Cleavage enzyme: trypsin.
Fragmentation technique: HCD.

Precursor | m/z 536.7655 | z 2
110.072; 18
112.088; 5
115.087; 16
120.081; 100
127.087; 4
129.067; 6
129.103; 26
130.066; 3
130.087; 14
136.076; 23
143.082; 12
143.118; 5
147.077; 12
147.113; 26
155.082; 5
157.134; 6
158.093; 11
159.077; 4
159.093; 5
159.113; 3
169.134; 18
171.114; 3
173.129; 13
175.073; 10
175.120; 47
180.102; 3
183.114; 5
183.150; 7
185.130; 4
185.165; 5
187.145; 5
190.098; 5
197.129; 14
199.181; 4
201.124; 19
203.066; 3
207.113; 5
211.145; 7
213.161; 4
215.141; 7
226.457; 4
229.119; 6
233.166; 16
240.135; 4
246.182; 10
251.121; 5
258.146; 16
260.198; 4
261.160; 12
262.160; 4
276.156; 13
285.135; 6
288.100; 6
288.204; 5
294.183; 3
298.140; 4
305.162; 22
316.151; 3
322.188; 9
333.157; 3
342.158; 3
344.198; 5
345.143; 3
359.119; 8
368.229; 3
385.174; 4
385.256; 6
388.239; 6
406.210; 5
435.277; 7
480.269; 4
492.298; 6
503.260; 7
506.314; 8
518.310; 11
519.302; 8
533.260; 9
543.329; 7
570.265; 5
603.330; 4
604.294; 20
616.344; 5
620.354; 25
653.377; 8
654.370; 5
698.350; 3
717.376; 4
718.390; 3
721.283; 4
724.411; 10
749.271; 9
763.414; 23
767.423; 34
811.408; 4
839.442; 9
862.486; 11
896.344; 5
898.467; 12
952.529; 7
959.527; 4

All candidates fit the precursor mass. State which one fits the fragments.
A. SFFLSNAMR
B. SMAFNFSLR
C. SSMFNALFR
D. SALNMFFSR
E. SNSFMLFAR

SSMFNALFR, labeled C.

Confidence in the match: very high, 99%
Labelled peaks:
imm. R-NH3: 112.088
imm. F: 120.081
a2: 147.077
y1-NH3: 158.093
b2: 175.073
y1: 175.120
b3-H2O: 288.100
y2-NH3: 305.162
y2: 322.188
internal FNA: 333.157
y3: 435.277
y4: 506.314
y5-NH3: 603.330
y5: 620.354
y6: 767.423
y7: 898.467